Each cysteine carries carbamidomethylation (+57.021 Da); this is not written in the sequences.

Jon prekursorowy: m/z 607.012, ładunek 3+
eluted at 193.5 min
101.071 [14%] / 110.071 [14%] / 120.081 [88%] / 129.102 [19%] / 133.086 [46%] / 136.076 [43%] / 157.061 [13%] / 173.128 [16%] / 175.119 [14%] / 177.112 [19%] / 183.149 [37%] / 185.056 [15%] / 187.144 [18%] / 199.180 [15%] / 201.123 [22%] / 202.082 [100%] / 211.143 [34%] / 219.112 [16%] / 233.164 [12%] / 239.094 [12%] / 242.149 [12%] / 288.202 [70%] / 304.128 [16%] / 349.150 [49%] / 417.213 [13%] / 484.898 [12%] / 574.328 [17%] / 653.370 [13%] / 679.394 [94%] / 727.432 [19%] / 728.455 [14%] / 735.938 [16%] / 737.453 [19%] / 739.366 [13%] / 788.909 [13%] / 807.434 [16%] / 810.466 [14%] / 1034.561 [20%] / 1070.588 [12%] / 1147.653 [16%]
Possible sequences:
1. SNFLPLLNIEFKDLR - 99%
Mods: none
Share of listed intensity explained: 57%
Bonds covered: 8 of 14
Protein match: DENN domain-containing protein 4C (DENND4C, Q5VZ89)
Taxon: Homo sapiens
Precursor neutral mass: 1818.014 Da
Matched peaks:
101.071 [14%] "?" / 110.071 [14%] "?" / 120.081 [88%] "imm F" / 129.102 [19%] "?" / 133.086 [46%] "?" / 136.076 [43%] "?" / 157.061 [13%] "?" / 173.128 [16%] "?" / 175.119 [14%] "y1" / 177.112 [19%] "?" / 183.149 [37%] "int. LP-CO" / 185.056 [15%] "b2-NH3" / 187.144 [18%] "?" / 199.180 [15%] "?" / 201.123 [22%] "?" / 202.082 [100%] "b2" / 211.143 [34%] "int. LP" / 219.112 [16%] "?" / 233.164 [12%] "?" / 239.094 [12%] "?" / 242.149 [12%] "?" / 288.202 [70%] "y2" / 304.128 [16%] "?" / 349.150 [49%] "b3" / 417.213 [13%] "?" / 484.898 [12%] "?" / 574.328 [17%] "y9 2+" / 653.370 [13%] "?" / 679.394 [94%] "y11 2+" / 727.432 [19%] "?" / 728.455 [14%] "?" / 735.938 [16%] "y12 2+" / 737.453 [19%] "?" / 739.366 [13%] "?" / 788.909 [13%] "?" / 807.434 [16%] "y6" / 810.466 [14%] "?" / 1034.561 [20%] "y8" / 1070.588 [12%] "?" / 1147.653 [16%] "y9"

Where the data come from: The sample material stems from Homo sapiens. Sample details: material: prostate tissue (FFPE radical prostatectomy); extract: whole cell protein extract, SAX fractionated; method: Super-SILAC spike-in reference, Q Exactive. The peptides come from proteins digested with trypsin. Fragmentation was done with HCD.